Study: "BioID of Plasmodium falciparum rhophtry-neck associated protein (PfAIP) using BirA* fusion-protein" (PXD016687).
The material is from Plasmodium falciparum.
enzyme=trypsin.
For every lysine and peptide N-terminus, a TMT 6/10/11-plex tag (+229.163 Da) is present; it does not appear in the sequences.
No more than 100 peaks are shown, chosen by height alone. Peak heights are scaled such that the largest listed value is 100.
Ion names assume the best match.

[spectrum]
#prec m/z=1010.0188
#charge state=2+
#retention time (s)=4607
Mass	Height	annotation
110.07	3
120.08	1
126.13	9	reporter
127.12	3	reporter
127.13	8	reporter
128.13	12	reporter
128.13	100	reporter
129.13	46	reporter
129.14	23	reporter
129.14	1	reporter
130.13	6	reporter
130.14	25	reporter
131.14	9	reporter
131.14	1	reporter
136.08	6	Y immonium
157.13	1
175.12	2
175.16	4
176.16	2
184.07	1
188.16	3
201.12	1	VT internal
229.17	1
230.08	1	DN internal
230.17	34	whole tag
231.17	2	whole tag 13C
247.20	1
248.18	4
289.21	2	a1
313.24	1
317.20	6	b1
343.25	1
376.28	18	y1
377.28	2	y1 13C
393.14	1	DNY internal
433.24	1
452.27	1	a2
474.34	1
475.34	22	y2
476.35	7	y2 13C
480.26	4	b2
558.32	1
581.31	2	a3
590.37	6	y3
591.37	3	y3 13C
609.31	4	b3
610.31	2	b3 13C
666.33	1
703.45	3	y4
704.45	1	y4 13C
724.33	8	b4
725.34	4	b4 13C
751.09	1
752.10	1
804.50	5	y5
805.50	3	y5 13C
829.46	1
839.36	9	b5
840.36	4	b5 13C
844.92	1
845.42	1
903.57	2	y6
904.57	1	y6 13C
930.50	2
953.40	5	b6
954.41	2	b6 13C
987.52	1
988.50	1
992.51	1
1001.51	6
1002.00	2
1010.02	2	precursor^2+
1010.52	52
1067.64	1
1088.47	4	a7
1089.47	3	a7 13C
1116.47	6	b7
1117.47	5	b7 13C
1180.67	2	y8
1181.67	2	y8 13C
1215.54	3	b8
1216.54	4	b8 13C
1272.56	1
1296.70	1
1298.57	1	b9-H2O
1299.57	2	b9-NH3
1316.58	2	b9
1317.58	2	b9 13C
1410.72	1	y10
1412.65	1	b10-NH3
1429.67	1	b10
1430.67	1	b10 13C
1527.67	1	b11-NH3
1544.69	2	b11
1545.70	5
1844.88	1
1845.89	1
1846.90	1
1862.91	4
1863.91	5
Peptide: SYEDDNYVTIDVK, 99%
Mods: only the fixed ones
Calculated mass: 2018.0250 Da
Precursor mass error: -1.0 ppm
Intensity explained: 80%
Backbone bonds with an ion: 12 of 12
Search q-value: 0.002
Protein match: Protein SIS1 (PF3D7_0213100, O96212)
Taxon: Plasmodium falciparum
Order taken from the database: none